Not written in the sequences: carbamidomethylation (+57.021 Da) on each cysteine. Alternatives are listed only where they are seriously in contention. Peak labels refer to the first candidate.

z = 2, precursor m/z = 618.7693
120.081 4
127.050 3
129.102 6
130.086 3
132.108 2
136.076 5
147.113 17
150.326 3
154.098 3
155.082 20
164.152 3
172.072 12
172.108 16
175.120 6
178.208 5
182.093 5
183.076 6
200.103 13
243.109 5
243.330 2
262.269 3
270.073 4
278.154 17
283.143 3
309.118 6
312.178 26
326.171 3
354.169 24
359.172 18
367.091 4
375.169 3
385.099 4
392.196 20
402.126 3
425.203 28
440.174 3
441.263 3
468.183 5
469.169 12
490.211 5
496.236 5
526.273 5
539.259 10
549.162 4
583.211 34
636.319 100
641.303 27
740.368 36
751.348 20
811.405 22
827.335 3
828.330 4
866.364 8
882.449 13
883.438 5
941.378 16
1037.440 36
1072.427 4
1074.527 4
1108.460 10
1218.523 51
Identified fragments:
y1: 147.113
y2: 278.154
y3: 392.196
y4: 539.259
y5: 636.319
y6: 751.348
y7: 866.364
y9: 1037.440
y10: 1108.460
b2: 200.103
y1-H2O: 129.102
y1-NH3: 130.086
y3-NH3: 375.169
b2-H2O: 182.093
b2-NH3: 183.076
b5-H2O: 468.183
b5-NH3: 469.169
b6-H2O: 583.211
b8-H2O: 827.335
b8-NH3: 828.330
b9-H2O: 941.378
b10-H2O: 1072.427
a2: 172.108
internal GN: 172.072
internal AGN: 243.109
internal PFN: 359.172
internal GNDD: 402.126
internal PFNM: 490.211
imm F: 120.081
Call: QAGNDDPFNMK
ID confidence: 0.99
Alternatives: none in contention
Mods: none; Formula: C51H77N15O19S; Calculated monoisotopic mass: 1235.5241 Da; Mass error: -0.0 ppm; Share of listed intensity explained: 55%; Cleavages seen: 9 of 10; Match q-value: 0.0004; Stretches of unproven order: G3-N4

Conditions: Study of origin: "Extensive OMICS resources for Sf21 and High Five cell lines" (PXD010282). The study covers Spodoptera frugiperda and Trichoplusia ni. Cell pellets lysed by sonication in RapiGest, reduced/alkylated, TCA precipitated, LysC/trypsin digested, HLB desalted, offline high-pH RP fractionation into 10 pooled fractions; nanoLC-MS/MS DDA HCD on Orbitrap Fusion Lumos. Conditions of this sample: strain: High Five; material: cells; extract: tryptic peptides, high pH reversed-phase prefractionated; method: MaxQuant Andromeda peak list, HCD FTMS. The protease used was trypsin. These are deconvoluted peaks, so an ion of higher charge, the precursor included, can appear at its 1+ m/z.